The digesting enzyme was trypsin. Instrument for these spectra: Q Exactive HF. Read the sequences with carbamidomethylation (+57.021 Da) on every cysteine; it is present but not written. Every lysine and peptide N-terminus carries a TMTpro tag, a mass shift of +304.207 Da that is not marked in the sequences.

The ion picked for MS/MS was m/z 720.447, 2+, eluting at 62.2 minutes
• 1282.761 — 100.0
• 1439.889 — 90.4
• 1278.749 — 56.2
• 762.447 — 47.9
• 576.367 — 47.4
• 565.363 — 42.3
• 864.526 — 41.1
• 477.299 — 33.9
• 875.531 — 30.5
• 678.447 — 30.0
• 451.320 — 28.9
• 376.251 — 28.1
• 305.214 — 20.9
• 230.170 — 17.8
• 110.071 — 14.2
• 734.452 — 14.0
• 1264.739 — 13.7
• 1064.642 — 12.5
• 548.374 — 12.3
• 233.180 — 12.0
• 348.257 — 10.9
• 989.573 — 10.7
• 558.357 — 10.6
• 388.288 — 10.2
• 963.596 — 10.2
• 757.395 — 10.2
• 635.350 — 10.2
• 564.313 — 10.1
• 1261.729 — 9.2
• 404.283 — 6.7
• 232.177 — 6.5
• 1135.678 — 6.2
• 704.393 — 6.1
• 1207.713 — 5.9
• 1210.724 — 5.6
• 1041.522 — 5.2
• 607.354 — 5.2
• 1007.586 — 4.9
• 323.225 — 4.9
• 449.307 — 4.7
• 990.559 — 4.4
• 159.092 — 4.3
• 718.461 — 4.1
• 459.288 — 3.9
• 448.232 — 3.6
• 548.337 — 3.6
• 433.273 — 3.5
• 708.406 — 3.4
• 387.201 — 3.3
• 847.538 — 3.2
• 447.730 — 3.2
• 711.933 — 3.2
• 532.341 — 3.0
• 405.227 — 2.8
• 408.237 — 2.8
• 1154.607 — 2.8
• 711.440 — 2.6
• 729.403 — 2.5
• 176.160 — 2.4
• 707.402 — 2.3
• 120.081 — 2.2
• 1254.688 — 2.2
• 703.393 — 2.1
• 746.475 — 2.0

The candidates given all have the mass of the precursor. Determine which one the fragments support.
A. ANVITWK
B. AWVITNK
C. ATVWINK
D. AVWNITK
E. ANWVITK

It's C: ATVWINK.

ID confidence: 0.99
Peak annotations: 451.32 = y1 +K, 565.36 = y2 +N, 678.45 = y3 +I, 864.53 = y4 +W, 963.60 = y5 +V, 1064.64 = y6 +T, 376.25 = b1 +A, 477.30 = b2 +T, 576.37 = b3 +V, 762.45 = b4 +W, 875.53 = b5 +I, 989.57 = b6 +N, 548.34 = y2-NH3, 459.29 = b2-H2O, 558.36 = b3-H2O, 348.26 = a1, 449.31 = a2, 548.37 = a3, 734.45 = a4, 847.54 = a5, 711.44 = precursor-H2O^2, 711.93 = precursor-NH3^2, 1439.89 = precursor, 387.20 = internal-TVW, 159.09 = imm(W), 305.21 = whole tag